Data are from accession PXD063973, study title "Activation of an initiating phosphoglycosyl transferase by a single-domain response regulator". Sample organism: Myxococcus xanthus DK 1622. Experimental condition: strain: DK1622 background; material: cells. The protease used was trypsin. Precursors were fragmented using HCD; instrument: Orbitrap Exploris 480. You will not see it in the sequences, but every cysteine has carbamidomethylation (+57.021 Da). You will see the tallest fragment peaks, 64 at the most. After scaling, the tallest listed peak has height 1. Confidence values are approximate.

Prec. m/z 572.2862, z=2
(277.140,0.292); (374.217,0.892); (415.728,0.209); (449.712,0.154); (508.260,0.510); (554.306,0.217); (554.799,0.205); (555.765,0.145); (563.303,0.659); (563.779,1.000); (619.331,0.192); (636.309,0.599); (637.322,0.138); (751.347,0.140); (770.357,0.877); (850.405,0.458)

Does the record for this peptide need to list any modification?
Nope.

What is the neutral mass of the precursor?
1142.558 Da. Working: subtract the proton mass 1.00728 from the m/z, then multiply by 2.

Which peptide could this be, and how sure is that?
HRVDFDQAR, probability 99%

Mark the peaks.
[(277.140, "b2-NH3"), (374.217, "y3"), (449.712, "b7++"), (508.260, "b4"), (636.309, "y5"), (637.322, "b5-H2O"), (770.357, "b6"), (850.405, "y7")]

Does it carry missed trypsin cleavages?
Yes: after R2 (1 in all).